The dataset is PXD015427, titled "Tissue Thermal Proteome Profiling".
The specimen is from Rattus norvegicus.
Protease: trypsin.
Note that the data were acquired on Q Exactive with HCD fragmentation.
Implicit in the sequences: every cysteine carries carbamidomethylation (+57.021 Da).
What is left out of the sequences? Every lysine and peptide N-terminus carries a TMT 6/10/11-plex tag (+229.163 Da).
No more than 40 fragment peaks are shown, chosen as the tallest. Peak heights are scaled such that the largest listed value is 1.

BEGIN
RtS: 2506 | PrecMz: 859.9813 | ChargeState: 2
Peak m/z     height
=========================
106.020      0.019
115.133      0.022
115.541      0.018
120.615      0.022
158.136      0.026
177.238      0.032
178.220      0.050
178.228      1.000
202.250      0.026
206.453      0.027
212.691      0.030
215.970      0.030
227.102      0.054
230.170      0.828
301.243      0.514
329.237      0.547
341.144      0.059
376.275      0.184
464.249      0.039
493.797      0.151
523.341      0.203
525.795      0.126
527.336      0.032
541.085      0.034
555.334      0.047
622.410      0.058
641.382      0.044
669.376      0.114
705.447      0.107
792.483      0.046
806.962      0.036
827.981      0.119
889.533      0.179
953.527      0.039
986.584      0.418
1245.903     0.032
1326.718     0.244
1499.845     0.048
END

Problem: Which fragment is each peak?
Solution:
- tag ion, 230.17
- a1, 301.24
- b1, 329.24
- int PEN, 341.14
- y1, 376.28
- y7-64^2, 493.80
- y2, 523.34
- y7^2, 525.80
- a3, 527.34
- b3, 555.33
- y3, 622.41
- a4, 641.38
- b4, 669.38
- y4-64, 705.45
- y5-64, 792.48
- p-64^2, 827.98
- y6-64, 889.53
- y6, 953.53
- y7-64, 986.58
- y10-64, 1326.72

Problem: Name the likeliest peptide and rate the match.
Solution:
#1 VPENPPSM[Oxidation]VFK - high

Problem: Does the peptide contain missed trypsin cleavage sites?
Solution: No missed cleavages.

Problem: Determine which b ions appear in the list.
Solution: b1, b3 and b4.

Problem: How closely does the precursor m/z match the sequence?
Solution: Theoretical m/z = 859.9812, thus error = +0.1 ppm.

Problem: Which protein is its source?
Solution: Transgelin (Tagln, P31232), residues 79 to 89 (other genes whose proteins hold it: 1).